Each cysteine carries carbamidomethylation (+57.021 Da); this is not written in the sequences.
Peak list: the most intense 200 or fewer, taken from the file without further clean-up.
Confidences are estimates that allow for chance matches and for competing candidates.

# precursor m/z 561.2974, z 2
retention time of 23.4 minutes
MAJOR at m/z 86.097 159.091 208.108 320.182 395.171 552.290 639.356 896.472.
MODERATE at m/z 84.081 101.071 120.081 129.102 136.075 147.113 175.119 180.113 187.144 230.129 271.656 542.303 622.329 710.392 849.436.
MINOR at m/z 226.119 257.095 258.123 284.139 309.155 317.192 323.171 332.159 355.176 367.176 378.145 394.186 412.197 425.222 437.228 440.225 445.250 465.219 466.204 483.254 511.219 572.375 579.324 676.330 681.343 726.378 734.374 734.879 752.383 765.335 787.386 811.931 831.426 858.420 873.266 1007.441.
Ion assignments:
175.119  y1+ +R
317.192  y3+ +AA
445.250  y4+ +Q
542.303  y5+ +P
271.656  y5++
639.356  y6+ +P
320.182  y6++
710.392  y7+ +A
896.472  y8+ +W
226.119  b2+ +QP
412.197  b3+ +W
622.329  y6-NH3+
440.225  y8-NH3++
208.108  b2-H2O+
394.186  b3-H2O+
395.171  b3-NH3+
465.219  b4-H2O+
466.204  b4-NH3+
787.386  b7-H2O+
858.420  b8-H2O+
101.071  a1+
552.290  precursor-H2O++
230.129  int. WA-CO
258.123  int. WA
284.139  int. PW
323.171  int. PPQ
355.176  int. PWA
159.091  immonium W
ID: QPWAPPQAAR
Confidence in the match: 99%
Theoretical neutral mass: 1120.5778 Da; Precursor error: +2.2 ppm; Share of listed intensity explained: 73%; Backbone bonds with an ion: 7 of 9; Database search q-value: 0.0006; Protein: Cathelicidin-1 (CATHL1, P22226); Residues: 135-144; Protein's organism: Bos taurus; Neutral mass: 1120.580 Da; Residues whose order the peaks leave open: Q1-P2

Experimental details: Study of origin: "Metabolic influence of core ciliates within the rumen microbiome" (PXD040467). Organism of origin: Bos taurus. The sample: material: rumen fluid; extract: SDS lysate, in-gel tryptic digest. The protein sample was treated with trypsin for digestion. Acquired on Q Exactive HF.